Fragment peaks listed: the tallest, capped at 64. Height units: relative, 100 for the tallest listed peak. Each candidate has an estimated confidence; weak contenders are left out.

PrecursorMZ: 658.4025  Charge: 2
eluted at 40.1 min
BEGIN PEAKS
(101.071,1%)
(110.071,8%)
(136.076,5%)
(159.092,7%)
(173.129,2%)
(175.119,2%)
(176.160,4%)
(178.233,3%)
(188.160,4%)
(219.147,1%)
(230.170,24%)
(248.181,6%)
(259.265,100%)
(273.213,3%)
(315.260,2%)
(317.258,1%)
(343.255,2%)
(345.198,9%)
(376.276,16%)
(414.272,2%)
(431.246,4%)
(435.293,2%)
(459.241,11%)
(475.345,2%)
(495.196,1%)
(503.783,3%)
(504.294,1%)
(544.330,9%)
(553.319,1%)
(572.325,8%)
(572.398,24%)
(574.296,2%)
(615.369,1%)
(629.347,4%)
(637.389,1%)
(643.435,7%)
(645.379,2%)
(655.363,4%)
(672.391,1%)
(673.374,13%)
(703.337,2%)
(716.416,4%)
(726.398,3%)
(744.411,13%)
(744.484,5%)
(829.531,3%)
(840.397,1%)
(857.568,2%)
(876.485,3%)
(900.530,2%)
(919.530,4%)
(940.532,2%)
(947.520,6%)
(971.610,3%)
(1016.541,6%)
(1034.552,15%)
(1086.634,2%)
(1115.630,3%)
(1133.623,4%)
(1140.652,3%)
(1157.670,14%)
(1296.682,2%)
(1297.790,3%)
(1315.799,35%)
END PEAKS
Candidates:
- (tmt)-DNLTAPVK(tmt) (prob. 99%)
Elemental formula: C53[13C]8H104N12[15N]2O17
Theoretical neutral mass: 1314.7913 Da
Explained intensity: 45%
Bonds covered: 7 of 7
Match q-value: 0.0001
Precursor neutral mass: 1314.790 Da
Order not shown by the fragments: none
Fragment annotation: {"230.170": "intact tag", "345.198": "b1", "376.276": "y1", "431.246": "a2", "459.241": "b2", "475.345": "y2", "544.330": "a3", "572.325": "b3", "572.398": "y3", "643.435": "y4", "645.379": "a4", "655.363": "b4-H2O", "673.374": "b4", "716.416": "a5", "726.398": "b5-H2O", "744.411": "b5", "744.484": "y5", "857.568": "y6", "940.532": "b7", "971.610": "y7", "1315.799": "parent"}

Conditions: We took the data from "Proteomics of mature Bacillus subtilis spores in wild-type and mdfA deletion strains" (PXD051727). The sample material stems from Bacillus subtilis PY79. Sample conditions: strain: PY79; material: mature spores; extract: high pH reversed-phase peptide fraction; fraction: 4. Proteins were proteolysed with trypsin. Analysis was carried out on Orbitrap Fusion.